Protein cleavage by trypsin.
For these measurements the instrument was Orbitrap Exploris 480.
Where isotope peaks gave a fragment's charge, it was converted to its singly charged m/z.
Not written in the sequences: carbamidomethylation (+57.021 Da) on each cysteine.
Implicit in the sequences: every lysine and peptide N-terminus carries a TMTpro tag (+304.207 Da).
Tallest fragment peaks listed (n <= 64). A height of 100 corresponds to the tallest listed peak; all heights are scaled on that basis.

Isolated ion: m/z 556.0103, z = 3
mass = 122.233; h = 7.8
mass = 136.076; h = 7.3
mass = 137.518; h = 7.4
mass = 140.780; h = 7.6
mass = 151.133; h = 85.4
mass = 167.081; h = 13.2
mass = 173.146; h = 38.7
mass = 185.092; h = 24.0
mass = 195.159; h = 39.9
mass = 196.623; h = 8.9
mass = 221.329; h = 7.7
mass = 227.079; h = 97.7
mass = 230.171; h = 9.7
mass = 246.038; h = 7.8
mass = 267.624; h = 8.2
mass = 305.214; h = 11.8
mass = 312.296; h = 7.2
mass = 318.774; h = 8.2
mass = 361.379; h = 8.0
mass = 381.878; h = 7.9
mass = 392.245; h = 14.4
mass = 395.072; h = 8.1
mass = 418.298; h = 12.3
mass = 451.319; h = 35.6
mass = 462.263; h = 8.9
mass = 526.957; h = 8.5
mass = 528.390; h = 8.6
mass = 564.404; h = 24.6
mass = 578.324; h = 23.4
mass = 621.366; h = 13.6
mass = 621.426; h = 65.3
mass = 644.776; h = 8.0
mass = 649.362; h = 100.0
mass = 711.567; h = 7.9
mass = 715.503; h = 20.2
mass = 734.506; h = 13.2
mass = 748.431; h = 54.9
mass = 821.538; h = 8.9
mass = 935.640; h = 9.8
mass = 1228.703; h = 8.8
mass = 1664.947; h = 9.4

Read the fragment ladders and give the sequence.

The precursor ion (m/z 556.0103, charge 3+) has a neutral mass of 1665.009 Da.

y ions, from the C-terminus, starting at water plus a proton (19.018):
y1 451.319: +432.301 = K(+304.21)
y2 564.404: +113.085 = L/I
y3 621.426: +57.022 = G
y4 734.506: +113.080 = L/I
y5 821.538: +87.032 = S
What is left from the last y ion to MH+: 844.48 = a stretch that the mass alone does not identify

b ladder, read from the N-terminal end, beginning with a proton (1.007):
b1 392.245: +391.238 = S with the terminal +304.21
b2 578.324: +186.079 = W
b3 649.362: +71.038 = A
b4 748.431: +99.069 = V

The complement of y 821.538 lies 97.05 from b 748.431: P

SWAVPSLGLK is the matched peptide, and its calculated mass is 1665.011 Da. Telling L from I takes more than these masses.

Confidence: secure, 99%
Peak annotations: {"y1": 451.319, "y2": 564.404, "y3": 621.426, "y4": 734.506, "y5": 821.538, "b1": 392.245, "b2": 578.324, "b3": 649.362, "b4": 748.431, "a3": 621.366, "internal-PS-H2O": 167.081, "internal-PS": 185.092, "cleaved tag": 305.214}